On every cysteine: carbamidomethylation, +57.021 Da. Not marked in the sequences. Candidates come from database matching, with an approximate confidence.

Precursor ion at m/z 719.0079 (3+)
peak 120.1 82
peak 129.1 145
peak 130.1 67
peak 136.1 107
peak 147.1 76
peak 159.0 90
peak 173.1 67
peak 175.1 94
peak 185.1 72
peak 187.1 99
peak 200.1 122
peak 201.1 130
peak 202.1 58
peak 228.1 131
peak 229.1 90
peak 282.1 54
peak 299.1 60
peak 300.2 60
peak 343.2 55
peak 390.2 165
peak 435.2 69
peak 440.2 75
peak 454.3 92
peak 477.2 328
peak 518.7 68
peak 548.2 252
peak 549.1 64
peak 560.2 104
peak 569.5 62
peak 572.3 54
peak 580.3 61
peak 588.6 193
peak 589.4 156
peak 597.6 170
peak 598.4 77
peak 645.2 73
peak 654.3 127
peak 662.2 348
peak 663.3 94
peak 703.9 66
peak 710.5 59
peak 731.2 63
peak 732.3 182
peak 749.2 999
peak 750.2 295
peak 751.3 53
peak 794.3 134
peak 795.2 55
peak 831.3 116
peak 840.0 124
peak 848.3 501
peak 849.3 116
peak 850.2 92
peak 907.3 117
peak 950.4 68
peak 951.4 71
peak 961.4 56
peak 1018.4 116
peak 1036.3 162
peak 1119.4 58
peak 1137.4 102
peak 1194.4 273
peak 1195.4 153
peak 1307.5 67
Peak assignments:
175.1: y1
390.2: y4
477.2: y5
548.2: y6
662.2: y7
749.2: y8
848.3: y9
961.4: y10
1018.4: y11
560.2: y12²⁺
435.2: b3
794.3: b6
907.3: b7
454.3: b7²⁺
1036.3: b8
518.7: b8²⁺
1137.4: b9
1194.4: b10
597.6: b10²⁺
1307.5: b11
654.3: b11²⁺
703.9: b12²⁺
840.0: b15²⁺
228.1: y2-H2O
731.2: y8-H2O
732.3: y8-NH3
136.1: imm. Y
549.1: y6 isotope
663.3: y7 isotope
750.2: y8 isotope
795.2: b6 isotope
849.3: y9 isotope
1195.4: b10 isotope
Ranked matches:
1. DYRPM[Oxidation]DLETGLVSNASGSAR 99%
Chemical formula: C88H143N27O34S
Monoisotopic mass: 2154.0011 Da
Mass error: +0.3 ppm
Matched intensity: 69%
Bond coverage: 13 of 19
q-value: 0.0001
Protein: Ribosomal RNA-processing protein 42 (Rrp42, Q29QQ9)
Residues: 31-50

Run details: Species in the dataset: Drosophila melanogaster and Homo sapiens. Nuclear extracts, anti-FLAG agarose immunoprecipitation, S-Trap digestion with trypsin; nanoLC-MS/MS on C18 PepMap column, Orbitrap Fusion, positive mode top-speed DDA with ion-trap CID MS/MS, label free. The peptides come from proteins digested with trypsin. Recorded on Orbitrap Fusion. Fragment masses are of low resolution, good to about 0.5 m/z.